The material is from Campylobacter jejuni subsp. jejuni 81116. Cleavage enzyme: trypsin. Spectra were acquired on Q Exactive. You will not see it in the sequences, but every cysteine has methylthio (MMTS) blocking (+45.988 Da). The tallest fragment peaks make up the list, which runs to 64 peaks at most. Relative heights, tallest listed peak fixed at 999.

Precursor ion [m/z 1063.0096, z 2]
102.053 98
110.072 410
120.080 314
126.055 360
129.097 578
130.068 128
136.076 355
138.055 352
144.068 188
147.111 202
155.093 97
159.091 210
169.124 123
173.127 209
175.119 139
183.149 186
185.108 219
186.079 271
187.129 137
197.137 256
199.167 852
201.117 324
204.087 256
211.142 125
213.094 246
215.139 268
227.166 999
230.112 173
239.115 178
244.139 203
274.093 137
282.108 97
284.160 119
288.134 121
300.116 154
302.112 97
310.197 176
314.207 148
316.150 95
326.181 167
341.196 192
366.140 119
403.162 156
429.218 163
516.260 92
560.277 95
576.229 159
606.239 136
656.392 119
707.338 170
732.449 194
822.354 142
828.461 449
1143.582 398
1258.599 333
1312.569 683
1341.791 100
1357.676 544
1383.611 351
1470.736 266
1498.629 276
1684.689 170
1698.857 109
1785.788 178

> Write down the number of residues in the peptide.
It has 17 residues.

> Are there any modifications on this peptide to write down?
None.

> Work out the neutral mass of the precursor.
The m/z less the proton mass (1.00728), all multiplied by 2, is 2124.005 Da.

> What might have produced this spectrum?
IILTWDAPTYEDFSYYK, very strong

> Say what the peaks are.
102.05 is immonium E, 120.08 is immonium F, 136.08 is immonium Y, 147.11 is y1, 159.09 is immonium W, 403.16 is internal TWD, 560.28 is y4, 606.24 is internal PTYED, 707.34 is y5, 822.35 is y6, 1312.57 is y10, 1383.61 is y11, 1498.63 is y12, 1684.69 is y13, 1785.79 is y14